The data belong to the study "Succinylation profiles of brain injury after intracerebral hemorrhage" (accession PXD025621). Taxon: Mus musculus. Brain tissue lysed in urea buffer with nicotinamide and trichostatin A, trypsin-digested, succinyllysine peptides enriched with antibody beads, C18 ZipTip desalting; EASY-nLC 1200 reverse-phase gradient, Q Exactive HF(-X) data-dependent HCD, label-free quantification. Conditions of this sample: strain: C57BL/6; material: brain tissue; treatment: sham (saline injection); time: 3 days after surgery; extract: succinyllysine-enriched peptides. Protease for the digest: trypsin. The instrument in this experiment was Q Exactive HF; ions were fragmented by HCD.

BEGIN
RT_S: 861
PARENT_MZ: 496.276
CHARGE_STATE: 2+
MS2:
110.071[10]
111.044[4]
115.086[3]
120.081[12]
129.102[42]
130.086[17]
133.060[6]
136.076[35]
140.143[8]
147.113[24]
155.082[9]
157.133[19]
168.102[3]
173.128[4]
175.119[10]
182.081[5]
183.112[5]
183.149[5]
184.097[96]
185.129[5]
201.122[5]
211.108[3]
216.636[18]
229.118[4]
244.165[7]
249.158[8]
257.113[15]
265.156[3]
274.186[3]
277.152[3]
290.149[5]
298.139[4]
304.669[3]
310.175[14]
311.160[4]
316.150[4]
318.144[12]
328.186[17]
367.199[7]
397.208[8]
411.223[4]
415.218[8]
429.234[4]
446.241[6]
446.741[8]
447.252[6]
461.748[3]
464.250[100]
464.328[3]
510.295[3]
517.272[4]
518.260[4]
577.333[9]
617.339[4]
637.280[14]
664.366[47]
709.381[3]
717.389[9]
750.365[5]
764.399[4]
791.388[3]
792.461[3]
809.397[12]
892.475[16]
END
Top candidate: VK(succ)SLPGYK
Confidence: very likely
Molecular formula: C46H74N10O14; Calculated monoisotopic mass: 990.5386 Da; Intensity explained: 56%; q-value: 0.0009; Taxon: Mus musculus; Precursor neutral mass: 990.537 Da; Order not shown by the fragments: none
Ion assignments:
m/z 464.250: y4
m/z 664.366: y6
m/z 129.102: y1-H2O
m/z 136.076: immonium Y
m/z 147.113: y1
m/z 130.086: y1-NH3
m/z 328.186: b2
m/z 892.475: y7
m/z 310.175: y2
m/z 318.144: int(PGY)
m/z 155.082: int(PG)
m/z 577.333: y5
m/z 446.741: y7^2
m/z 415.218: b3
m/z 397.208: b3-H2O
m/z 367.199: y3
m/z 446.241: y4-H2O
m/z 183.112: int(SL-H2O)
m/z 201.122: int(SL)
m/z 298.139: int(K(succ)S-H2O)
m/z 429.234: int(K(succ)SL)
m/z 411.223: int(K(succ)SL-H2O)
m/z 316.150: int(K(succ)S)
m/z 173.128: int(SL-CO)
m/z 311.160: b2-NH3
m/z 510.295: b4-H2O
m/z 304.669: b5-NH3^2